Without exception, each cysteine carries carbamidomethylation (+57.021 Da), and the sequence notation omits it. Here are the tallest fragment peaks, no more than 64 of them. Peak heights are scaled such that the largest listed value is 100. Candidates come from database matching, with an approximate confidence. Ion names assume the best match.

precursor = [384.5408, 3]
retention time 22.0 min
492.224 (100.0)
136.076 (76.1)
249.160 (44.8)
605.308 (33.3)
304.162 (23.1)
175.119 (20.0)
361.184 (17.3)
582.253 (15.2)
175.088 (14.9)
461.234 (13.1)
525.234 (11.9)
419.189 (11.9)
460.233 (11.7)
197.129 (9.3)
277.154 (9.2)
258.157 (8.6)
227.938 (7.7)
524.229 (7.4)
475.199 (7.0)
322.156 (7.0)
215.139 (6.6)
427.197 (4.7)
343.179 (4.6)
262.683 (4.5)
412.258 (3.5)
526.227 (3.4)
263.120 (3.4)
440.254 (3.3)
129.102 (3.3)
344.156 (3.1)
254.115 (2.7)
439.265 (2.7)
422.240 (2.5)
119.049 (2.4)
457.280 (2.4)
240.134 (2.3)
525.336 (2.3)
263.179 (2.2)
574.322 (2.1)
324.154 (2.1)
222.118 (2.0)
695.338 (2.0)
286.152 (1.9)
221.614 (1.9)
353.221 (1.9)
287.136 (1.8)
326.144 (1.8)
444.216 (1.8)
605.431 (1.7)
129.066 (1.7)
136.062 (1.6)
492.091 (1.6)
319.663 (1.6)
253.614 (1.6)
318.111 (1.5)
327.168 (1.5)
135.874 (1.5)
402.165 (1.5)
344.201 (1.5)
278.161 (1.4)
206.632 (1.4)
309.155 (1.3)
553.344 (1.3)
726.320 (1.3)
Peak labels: imm. Y 136.08, y1 175.12, b2-NH3 240.13, y2-H2O 286.15, y2-NH3 287.14, y2 304.16, b3-NH3 327.17, y3-NH3 402.17, y3 419.19, b4-H2O 439.27, b4-NH3 440.25, b4 457.28, y4 582.25, y5 695.34
Peptide call: QKSILYDER
Est. probability: 99%
Alternative assignments: none
Elemental formula: C50H82N14O17; Monoisotopic mass: 1150.5982 Da; Cleavages seen: 5 of 8; Order not shown by the fragments: Q1-I4

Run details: Species in the dataset: Mus musculus and Heterocephalus glaber. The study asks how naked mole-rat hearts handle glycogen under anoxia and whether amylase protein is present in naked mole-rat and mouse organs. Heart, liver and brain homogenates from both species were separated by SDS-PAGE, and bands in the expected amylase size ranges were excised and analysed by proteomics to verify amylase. Sample conditions: extract: in-gel tryptic digest. Peptides were produced with trypsin as the protease. Instrument = Orbitrap Exploris 480; fragmentation = HCD.